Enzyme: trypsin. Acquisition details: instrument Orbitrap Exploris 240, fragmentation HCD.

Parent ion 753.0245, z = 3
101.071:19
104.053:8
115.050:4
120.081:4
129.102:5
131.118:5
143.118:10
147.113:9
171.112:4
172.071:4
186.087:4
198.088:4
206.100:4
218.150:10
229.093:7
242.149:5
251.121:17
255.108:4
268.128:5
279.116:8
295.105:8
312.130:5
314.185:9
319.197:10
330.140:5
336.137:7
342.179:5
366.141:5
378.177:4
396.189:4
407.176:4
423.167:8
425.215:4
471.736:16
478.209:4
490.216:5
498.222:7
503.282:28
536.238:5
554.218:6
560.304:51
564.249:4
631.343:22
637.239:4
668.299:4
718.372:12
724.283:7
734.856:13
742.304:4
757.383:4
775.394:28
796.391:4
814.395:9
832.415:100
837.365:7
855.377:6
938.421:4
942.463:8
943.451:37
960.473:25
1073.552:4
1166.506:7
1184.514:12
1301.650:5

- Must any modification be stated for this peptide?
  Yes: oxidation on M5.

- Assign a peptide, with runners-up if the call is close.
  MFGAM[+15.9949]TSLTGGGGLQGGSAGPSTAK (0.98)

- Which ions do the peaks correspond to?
  immonium Q = 101.071 | immonium M = 104.053 | int(GG) = 115.050 | immonium F = 120.081 | y1-H2O = 129.102 | int(GL-CO) = 143.118 | y1 = 147.113 | int(GL) = 171.112 | int(GGG) = 172.071 | int(QG) = 186.087 | y2 = 218.150 | int(GGGG) = 229.093 | int(LQ) = 242.149 | a2 = 251.121 | b2 = 279.116 | y3 = 319.197 | int(QGGS) = 330.140 | b3 = 336.137 | b4 = 407.176 | int(FGAM[+15.9949]) = 423.167 | y11-H2O^2+ = 471.736 | y5 = 503.282 | b5 = 554.218 | y6 = 560.304 | y7 = 631.343 | b6-H2O = 637.239 | y8 = 718.372 | b7-H2O = 724.283 | y9-H2O = 757.383 | y9 = 775.394 | y10-H2O = 814.395 | y10 = 832.415 | b8-H2O = 837.365 | b8 = 855.377 | b9-H2O = 938.421 | y11-H2O = 942.463 | y11-NH3 = 943.451 | y11 = 960.473 | y12 = 1073.552 | b13-H2O = 1166.506 | b13 = 1184.514 | y16 = 1301.650